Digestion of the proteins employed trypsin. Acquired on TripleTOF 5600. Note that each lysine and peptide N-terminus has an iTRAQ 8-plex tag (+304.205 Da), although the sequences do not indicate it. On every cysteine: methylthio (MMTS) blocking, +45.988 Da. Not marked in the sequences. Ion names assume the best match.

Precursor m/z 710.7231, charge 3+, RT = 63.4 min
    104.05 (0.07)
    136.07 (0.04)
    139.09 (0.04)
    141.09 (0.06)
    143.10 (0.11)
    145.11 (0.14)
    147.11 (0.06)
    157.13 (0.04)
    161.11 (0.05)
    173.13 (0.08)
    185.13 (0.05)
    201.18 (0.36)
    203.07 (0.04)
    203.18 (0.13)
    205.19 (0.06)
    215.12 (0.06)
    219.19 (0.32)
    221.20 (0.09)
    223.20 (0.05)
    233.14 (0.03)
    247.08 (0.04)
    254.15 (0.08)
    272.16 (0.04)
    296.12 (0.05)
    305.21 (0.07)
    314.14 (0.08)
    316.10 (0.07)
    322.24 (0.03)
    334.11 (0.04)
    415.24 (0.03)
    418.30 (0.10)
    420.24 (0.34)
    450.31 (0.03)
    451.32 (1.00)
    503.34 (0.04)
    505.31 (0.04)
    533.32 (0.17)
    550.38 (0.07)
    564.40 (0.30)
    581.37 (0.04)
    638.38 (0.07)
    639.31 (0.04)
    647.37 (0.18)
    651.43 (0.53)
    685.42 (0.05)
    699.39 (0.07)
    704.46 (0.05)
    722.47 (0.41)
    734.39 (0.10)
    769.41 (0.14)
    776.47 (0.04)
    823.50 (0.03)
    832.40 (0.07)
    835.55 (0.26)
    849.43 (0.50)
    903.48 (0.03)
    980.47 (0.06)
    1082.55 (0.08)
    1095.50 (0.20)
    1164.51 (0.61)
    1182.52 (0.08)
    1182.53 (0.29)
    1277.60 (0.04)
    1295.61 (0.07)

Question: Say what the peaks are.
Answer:
451.32 → y1 +K
564.40 → y2 +L
651.43 → y3 +S
722.47 → y4 +A
835.55 → y5 +L
420.24 → b1 +D
533.32 → b2 +L
647.37 → b3 +N
734.39 → b4 +S
849.43 → b5 +D
980.47 → b6 +M
1095.50 → b7 +D
1182.53 → b8 +S
1295.61 → b9 +I
704.46 → y4-H2O
832.40 → b5-NH3
1164.51 → b8-H2O
1277.60 → b9-H2O
203.07 → int SD
254.15 → int LAS-H2O
272.16 → int LAS
104.05 → imm M
305.21 → whole tag

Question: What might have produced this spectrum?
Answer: DLNSDMDSILASLK
Estimated confidence: high

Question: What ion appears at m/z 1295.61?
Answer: The peak at m/z 1295.61 comes from b9, that is, the first 9 residues (DLNSDMDSI), charge 1+.